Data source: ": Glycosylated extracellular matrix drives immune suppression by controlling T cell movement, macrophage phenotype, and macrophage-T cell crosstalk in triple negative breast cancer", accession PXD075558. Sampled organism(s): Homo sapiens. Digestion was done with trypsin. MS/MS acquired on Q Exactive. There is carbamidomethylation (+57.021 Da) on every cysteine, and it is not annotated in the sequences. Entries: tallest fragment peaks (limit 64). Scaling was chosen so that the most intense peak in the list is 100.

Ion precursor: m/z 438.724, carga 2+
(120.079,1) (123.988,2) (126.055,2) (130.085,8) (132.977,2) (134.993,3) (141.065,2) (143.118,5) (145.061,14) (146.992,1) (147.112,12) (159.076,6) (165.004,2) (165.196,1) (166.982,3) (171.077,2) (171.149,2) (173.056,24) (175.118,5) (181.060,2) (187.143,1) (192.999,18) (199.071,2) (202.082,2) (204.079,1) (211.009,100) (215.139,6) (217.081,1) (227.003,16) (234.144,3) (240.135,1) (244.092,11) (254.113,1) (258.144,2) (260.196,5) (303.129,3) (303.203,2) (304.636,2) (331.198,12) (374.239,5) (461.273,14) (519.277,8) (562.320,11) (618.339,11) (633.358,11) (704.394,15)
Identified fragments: 130.085 y1-NH3+; 145.061 a2+; 147.112 y1+; 173.056 b2+; 260.196 y2+; 374.239 y3+; 461.273 y4+; 704.394 y6+
Sequence: DGKDSNIK, probability 0.99
PTMs: none; Molecular formula: C35H61N11O15; Monoisotopic mass: 875.4349 Da; Bond coverage: 5 of 7; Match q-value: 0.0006; Source protein: Zinc finger and BTB domain-containing protein 1 (ZBTB1, Q9Y2K1); Organism: Homo sapiens